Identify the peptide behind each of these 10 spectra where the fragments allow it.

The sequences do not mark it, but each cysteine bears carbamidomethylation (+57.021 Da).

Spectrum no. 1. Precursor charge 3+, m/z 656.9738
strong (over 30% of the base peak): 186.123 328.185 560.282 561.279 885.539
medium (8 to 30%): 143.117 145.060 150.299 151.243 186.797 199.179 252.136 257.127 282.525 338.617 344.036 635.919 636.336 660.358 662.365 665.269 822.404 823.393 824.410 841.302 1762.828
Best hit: no confident match

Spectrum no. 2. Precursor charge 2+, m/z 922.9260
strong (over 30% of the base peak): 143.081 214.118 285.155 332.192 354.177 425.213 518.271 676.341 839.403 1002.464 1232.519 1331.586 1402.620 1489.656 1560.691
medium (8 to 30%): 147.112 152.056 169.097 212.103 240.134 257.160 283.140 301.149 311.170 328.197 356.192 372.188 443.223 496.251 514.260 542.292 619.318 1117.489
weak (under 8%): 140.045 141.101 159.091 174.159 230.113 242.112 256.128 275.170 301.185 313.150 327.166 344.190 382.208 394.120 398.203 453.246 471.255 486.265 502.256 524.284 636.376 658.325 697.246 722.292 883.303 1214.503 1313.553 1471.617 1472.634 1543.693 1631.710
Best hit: none found

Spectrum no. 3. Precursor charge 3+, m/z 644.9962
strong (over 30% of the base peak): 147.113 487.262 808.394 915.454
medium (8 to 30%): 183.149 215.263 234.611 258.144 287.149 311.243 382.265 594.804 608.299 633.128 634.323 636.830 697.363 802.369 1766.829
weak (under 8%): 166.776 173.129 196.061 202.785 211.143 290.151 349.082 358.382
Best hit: SSNLRDELPLSSFPSGAR (fairly high)
Elemental formula: C82H133N25O29; Monoisotopic mass: 1931.9701 Da; Error: -1.7 ppm; Cleavages seen: 4 of 17
Matched peaks:
LP-CO internal: 183.149
LP internal: 211.143
y5: 487.262
b7: 802.369
y8: 808.394
b8: 915.454

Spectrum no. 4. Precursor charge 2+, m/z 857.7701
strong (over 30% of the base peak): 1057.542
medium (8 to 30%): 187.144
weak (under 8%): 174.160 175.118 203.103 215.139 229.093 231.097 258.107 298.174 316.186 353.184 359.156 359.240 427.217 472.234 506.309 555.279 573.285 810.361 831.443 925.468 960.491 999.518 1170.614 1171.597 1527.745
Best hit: none found

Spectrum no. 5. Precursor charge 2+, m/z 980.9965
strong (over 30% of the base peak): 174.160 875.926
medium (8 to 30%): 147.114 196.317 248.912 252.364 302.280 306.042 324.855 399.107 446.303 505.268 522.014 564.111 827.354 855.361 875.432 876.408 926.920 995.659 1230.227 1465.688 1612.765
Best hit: no peptide assigned

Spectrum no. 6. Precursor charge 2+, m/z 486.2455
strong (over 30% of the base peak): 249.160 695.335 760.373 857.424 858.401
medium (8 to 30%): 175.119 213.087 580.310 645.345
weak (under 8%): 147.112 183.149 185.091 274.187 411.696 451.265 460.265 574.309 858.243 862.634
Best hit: LYDEYLR (fairly high)
Elemental formula: C45H66N10O14; Monoisotopic mass: 970.4760 Da; Error: +0.5 ppm; Cleavages seen: 5 of 6
Matched peaks:
y1: 175.119
a2: 249.160
y3: 451.265
y4: 580.310
y5: 695.335
y6: 858.401

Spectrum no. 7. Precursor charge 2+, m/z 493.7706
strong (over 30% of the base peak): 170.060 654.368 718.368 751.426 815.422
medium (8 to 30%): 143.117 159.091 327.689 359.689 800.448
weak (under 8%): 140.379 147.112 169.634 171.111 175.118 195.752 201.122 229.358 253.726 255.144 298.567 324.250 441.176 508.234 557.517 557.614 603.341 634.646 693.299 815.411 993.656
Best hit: not identified

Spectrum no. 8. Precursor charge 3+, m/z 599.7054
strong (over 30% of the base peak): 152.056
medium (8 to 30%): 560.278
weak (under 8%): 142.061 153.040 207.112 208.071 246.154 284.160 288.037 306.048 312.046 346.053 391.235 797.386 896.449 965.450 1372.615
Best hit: no confident match

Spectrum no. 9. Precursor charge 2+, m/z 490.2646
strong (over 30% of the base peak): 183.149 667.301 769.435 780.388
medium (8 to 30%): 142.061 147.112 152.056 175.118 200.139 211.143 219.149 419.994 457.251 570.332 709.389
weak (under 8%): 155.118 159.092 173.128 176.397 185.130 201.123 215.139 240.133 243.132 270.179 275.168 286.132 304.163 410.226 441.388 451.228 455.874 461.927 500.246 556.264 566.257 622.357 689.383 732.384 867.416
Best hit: AKLTDFER (high)
Elemental formula: C43H70N12O14; Monoisotopic mass: 978.5134 Da; Error: +1.2 ppm; Cleavages seen: 6 of 7
Matched peaks:
y1: 175.118
b2: 200.139
y2: 304.163
y3: 451.228
y4: 566.257
y5: 667.301
y6: 780.388

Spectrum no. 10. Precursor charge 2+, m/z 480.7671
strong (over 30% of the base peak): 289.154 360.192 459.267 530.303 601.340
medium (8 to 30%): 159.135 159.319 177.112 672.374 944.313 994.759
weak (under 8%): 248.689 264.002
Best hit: not identified

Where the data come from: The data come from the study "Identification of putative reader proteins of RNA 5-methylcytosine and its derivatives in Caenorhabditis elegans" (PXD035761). This one is from Caenorhabditis elegans. The digesting enzyme was trypsin. Spectrometer: Q Exactive. Fragment peaks have been charge-reduced to 1+ wherever their charge could be determined.